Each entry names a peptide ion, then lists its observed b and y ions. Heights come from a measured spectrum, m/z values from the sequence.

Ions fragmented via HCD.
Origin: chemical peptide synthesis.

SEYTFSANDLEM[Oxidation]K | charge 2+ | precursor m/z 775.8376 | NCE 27
(147.113, 4.9) "y1+"
(217.082, 69.9) "b2+"
(294.148, 21.3) "y2+"
(380.145, 29.4) "b3+"
(423.191, 13.0) "y3+"
(481.193, 25.0) "b4+"
(535.745, 8.4) "y9++"
(536.275, 12.9) "y4+"
(586.269, 1.9) "y10++"
(628.261, 3.5) "b5+"
(651.302, 9.9) "y5+"
(667.800, 9.5) "y11++"
(715.293, 2.5) "b6+"
(765.345, 24.8) "y6+"
(786.330, 0.6) "b7+"
(836.382, 38.0) "y7+"
(923.414, 100.0) "y8+"
(1015.400, 0.7) "b9+"
(1070.482, 75.2) "y9+"
(1171.530, 56.3) "y10+"
(1334.593, 18.8) "y11+"

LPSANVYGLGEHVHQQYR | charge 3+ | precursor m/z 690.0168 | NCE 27
(175.119, 13.8) "y1+"
(211.144, 14.9) "b2+"
(366.183, 5.1) "y5++"
(484.246, 8.8) "y7++"
(577.279, 9.9) "y9++"
(594.299, 7.0) "y4+"
(619.812, 17.8) "b12++"
(662.331, 21.2) "y11++"
(669.346, 6.7) "b13++"
(731.358, 14.5) "y5+"
(743.863, 54.8) "y12++"
(793.397, 19.4) "y13++"
(830.427, 6.2) "y6+"
(850.419, 30.0) "y14++"
(885.937, 24.0) "y15++"
(929.453, 100.0) "y16++"
(977.980, 34.7) "y17++"

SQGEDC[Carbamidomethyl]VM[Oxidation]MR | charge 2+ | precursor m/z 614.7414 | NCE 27
(175.119, 18.2) "y1+"
(216.098, 55.3) "b2+"
(273.119, 13.9) "b3+"
(453.195, 25.0) "y3+"
(552.263, 12.1) "y4+"
(712.294, 18.3) "y5+"
(827.321, 31.9) "y6+"
(956.363, 15.7) "y7+"
(1013.385, 100.0) "y8+"

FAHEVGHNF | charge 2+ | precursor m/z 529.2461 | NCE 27
(166.086, 8.0) "y1+"
(219.113, 7.9) "b2+"
(280.129, 20.6) "y2+"
(356.172, 21.9) "b3+"
(389.685, 22.0) "b7++"
(420.193, 100.0) "y7++"
(446.707, 54.5) "b8++"
(455.712, 48.8) "y8++"
(474.210, 7.4) "y4+"
(485.214, 13.9) "b4+"
(573.278, 8.9) "y5+"
(584.283, 8.9) "b5+"
(641.304, 5.9) "b6+"
(702.321, 22.1) "y6+"
(778.363, 18.8) "b7+"
(839.379, 15.4) "y7+"
(910.417, 3.9) "y8+"

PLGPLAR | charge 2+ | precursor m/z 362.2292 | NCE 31
(175.119, 9.9) "y1+"
(211.144, 13.0) "b2+"
(228.650, 3.2) "y4++"
(268.166, 8.2) "b3+"
(359.240, 2.0) "y3+"
(456.293, 10.6) "y4+"
(513.314, 100.0) "y5+"
(626.398, 60.3) "y6+"

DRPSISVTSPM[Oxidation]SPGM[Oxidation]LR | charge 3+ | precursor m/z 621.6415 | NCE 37
(175.119, 69.0) "y1+"
(272.135, 23.1) "b2+"
(288.203, 12.1) "y2+"
(295.160, 34.1) "y5++"
(328.672, 12.7) "b6++"
(378.206, 4.1) "b7++"
(412.194, 3.9) "y7++"
(428.730, 64.4) "b8++"
(456.220, 17.2) "b4+"
(460.720, 88.4) "y8++"
(492.260, 20.7) "y4+"
(569.304, 44.6) "b5+"
(589.313, 100.0) "y5+"
(656.336, 97.5) "b6+"
(676.345, 84.5) "y6+"
(755.405, 61.1) "b7+"
(823.380, 28.9) "y7+"
(856.452, 89.6) "b8+"
(920.433, 26.1) "y8+"
(943.484, 58.4) "b9+"
(1007.465, 5.0) "y9+"